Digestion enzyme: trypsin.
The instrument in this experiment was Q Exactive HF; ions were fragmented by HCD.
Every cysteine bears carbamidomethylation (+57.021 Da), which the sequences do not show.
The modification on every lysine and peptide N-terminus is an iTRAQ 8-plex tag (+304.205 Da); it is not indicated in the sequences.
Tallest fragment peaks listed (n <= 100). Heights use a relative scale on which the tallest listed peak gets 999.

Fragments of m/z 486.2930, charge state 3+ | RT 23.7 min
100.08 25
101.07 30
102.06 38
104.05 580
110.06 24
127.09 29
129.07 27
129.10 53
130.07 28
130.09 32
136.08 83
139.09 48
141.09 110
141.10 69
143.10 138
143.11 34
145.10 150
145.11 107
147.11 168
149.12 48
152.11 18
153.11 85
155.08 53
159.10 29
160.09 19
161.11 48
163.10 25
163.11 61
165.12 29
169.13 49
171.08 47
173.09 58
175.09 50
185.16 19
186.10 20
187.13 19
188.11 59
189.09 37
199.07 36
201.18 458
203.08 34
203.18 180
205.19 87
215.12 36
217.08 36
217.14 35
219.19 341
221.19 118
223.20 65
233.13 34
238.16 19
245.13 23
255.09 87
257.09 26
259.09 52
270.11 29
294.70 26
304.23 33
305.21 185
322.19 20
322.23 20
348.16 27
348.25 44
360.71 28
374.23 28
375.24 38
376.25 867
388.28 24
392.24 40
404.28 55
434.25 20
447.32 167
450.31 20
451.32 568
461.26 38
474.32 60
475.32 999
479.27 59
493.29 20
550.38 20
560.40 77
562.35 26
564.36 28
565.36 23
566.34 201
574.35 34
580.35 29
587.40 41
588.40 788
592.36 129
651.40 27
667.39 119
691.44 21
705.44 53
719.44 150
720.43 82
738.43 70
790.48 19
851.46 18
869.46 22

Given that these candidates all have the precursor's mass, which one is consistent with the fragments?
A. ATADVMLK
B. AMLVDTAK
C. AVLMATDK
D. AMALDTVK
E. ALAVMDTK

The answer is C, AVLMATDK. How many b and y ions match? 2 for A, 4 for B, 10 for C, 3 for D and 4 for E.

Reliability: firm
Interpreted peaks: 104.05 [imm M] | 155.08 [int(AT-H2O)] | 173.09 [int(AT)] | 175.09 [int(MA-CO)] | 189.09 [int(TD-CO)] | 199.07 [int(TD-H2O)] | 203.08 [int(MA)] | 217.08 [int(TD)] | 217.14 [int(LM-CO)] | 245.13 [int(LM)] | 305.21 [whole tag] | 348.25 [a1] | 360.71 [y4-H2O(2+)] | 376.25 [b1] | 447.32 [a2] | 451.32 [y1] | 475.32 [b2] | 560.40 [a3] | 566.34 [y2] | 588.40 [b3] | 667.39 [y3] | 691.44 [a4] | 719.44 [b4] | 738.43 [y4] | 790.48 [b5] | 851.46 [y5-H2O] | 869.46 [y5]